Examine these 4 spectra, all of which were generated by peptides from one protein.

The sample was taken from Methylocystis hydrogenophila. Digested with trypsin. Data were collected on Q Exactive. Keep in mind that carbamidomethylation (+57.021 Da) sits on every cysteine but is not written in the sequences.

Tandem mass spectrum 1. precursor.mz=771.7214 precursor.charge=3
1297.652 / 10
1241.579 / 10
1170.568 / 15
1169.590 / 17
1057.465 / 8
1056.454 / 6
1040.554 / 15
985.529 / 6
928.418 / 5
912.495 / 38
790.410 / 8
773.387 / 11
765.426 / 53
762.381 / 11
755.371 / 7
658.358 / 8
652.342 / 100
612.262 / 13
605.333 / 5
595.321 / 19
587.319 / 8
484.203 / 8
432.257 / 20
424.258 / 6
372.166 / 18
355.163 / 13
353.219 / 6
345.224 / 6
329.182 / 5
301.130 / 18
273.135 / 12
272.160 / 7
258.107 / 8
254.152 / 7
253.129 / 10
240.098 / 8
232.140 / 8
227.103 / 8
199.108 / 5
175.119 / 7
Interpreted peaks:
- 175.119: y1
- 232.140: y2
- 345.224: y3
- 432.257: y4
- 595.321: y5
- 652.342: y6
- 765.426: y7
- 912.495: y8
- 1040.554: y9
- 1169.590: y10
- 1297.652: y11
- 762.381: y13 2+
- 272.160: b3
- 605.333: b6
- 790.410: b8
- 254.152: b3-H2O
- 353.219: b4-H2O
- 424.258: b5-H2O
- 587.319: b6-H2O
- 658.358: b7-H2O
- 773.387: b8-NH3
- 199.108: internal PE-CO
- 227.103: internal PE
- 240.098: internal EQ-H2O
- 258.107: internal EQ
- 329.182: internal GTVA
- 355.163: internal PEQ
- 484.203: internal PEQE
- 612.262: internal PEQEQ
Candidate: LGTVAYANPEQEQFLGYSLGR
Certainty: 0.99
Next best: nothing close

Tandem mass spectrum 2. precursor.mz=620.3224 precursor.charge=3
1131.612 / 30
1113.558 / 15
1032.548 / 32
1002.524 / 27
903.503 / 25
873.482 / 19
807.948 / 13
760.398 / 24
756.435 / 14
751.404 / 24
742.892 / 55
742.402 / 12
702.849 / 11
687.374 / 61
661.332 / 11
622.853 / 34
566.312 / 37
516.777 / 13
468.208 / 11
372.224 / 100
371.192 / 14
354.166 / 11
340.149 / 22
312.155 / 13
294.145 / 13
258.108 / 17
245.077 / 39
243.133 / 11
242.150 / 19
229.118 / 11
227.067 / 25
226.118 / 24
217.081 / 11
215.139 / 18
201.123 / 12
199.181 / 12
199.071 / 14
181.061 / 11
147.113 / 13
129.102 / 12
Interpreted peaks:
- 147.113: y1
- 372.224: y3
- 756.435: y6
- 903.503: y7
- 1032.548: y8
- 516.777: y8 2+
- 1131.612: y9
- 566.312: y9 2+
- 622.853: y10 2+
- 687.374: y11 2+
- 751.404: y12 2+
- 807.948: y13 2+
- 245.077: b2
- 129.102: y1-H2O
- 742.402: y12-H2O 2+
- 742.892: y12-NH3 2+
- 227.067: b2-H2O
- 340.149: b3-H2O
- 468.208: b4-H2O
- 217.081: a2
- 201.123: internal DL-CO
- 215.139: internal EI-CO
- 226.118: internal PQ
- 229.118: internal DL
- 242.150: internal LQ
- 243.133: internal EI
- 258.108: internal QE
- 371.192: internal LQE
Candidate: EDLQEIVEFLRDPQK
Certainty: 0.99
Next best: nothing close

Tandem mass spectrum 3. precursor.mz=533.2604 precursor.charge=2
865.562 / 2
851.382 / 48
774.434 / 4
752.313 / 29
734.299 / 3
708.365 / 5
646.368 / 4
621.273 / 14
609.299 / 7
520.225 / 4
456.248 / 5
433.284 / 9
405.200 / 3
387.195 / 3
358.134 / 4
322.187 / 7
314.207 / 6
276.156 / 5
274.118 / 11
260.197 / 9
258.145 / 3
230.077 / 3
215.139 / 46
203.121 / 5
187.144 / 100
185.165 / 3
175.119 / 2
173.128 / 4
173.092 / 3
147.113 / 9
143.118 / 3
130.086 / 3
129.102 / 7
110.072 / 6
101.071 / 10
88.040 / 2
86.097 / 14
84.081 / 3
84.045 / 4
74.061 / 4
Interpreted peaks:
- 147.113: y1
- 276.156: y2
- 405.200: y3
- 520.225: y4
- 621.273: y5
- 752.313: y6
- 851.382: y7
- 215.139: b2
- 314.207: b3
- 129.102: y1-H2O
- 130.086: y1-NH3
- 258.145: y2-H2O
- 734.299: y6-H2O
- 74.061: a1
- 187.144: a2
- 84.045: imm. E-H2O
- 84.081: imm. K-NH3
- 86.097: imm. L/I
- 88.040: imm. D
Candidate: TLVMTDEEK
Certainty: 0.99
Next best: nothing close

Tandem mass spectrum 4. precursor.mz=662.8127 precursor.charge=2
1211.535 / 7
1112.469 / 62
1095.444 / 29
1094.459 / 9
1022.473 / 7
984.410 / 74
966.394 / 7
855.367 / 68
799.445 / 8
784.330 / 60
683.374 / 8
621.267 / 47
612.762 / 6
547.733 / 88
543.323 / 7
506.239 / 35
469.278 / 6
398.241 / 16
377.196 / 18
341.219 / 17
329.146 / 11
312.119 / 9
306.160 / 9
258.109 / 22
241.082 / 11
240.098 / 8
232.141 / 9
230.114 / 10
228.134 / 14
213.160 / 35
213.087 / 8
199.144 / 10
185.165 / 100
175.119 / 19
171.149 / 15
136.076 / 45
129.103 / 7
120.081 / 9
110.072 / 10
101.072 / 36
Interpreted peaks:
- 175.119: y1
- 306.160: y2
- 377.196: y3
- 506.239: y4
- 621.267: y5
- 784.330: y6
- 855.367: y7
- 984.410: y8
- 1112.469: y9
- 1211.535: y10
- 213.160: b2
- 341.219: b3
- 966.394: y8-H2O
- 1094.459: y9-H2O
- 1095.444: y9-NH3
- 547.733: y9-H2O 2+
- 185.165: a2
- 228.134: internal VQ
- 230.114: internal QE-CO
- 240.098: internal QE-H2O
- 258.109: internal QE
- 329.146: internal QEA
- 101.072: imm. Q
- 136.076: imm. Y
Candidate: LVQEAYDEAMR
Certainty: 0.99
Next best: nothing close

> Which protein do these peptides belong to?
ATP-dependent zinc metalloprotease FtsH (ftsH, A0ABX6EL34, Methylocystis rosea).

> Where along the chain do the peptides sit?
EDLQEIVEFLRDPQK (167-181), TLVMTDEEK (405-413), LGTVAYANPEQEQFLGYSLGR (518-538), LVQEAYDEAMR (557-567).

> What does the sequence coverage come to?
A total of 56 of 638 residues (9%).